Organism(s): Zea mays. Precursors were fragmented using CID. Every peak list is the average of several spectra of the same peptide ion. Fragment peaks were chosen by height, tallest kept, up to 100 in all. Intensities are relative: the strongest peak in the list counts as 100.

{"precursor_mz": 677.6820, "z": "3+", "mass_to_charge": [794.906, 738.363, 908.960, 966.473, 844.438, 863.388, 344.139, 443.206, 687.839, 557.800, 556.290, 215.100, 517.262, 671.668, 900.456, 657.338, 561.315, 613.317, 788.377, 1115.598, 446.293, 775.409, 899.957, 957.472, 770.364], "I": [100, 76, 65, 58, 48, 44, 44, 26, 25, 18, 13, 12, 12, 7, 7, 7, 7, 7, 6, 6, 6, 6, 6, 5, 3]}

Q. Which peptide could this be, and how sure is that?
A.
1. VDEVLTMEPNKVDDVSLK (high)

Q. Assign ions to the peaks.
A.
* 446.293 = y4
* 561.315 = y5 +D
* 775.409 = y7 +VD
* 557.800 = y10++ +PNK
* 687.839 = y12++ +ME
* 738.363 = y13++ +T
* 794.906 = y14++ +L
* 844.438 = y15++ +V
* 908.960 = y16++ +E
* 966.473 = y17++ +D
* 215.100 = b2 +VD
* 344.139 = b3 +E
* 443.206 = b4 +V
* 556.290 = b5 +L
* 657.338 = b6 +T
* 788.377 = b7 +M
* 613.317 = y11-H2O++
* 899.957 = y16-H2O++
* 957.472 = y17-H2O++
* 770.364 = b7-H2O
* 671.668 = prec-H2O+++
* 900.456 = y16-H2O++ M+1

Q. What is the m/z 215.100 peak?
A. Ion b2 is the peak at m/z 215.100: the first 2 residues (VD), charge 1+.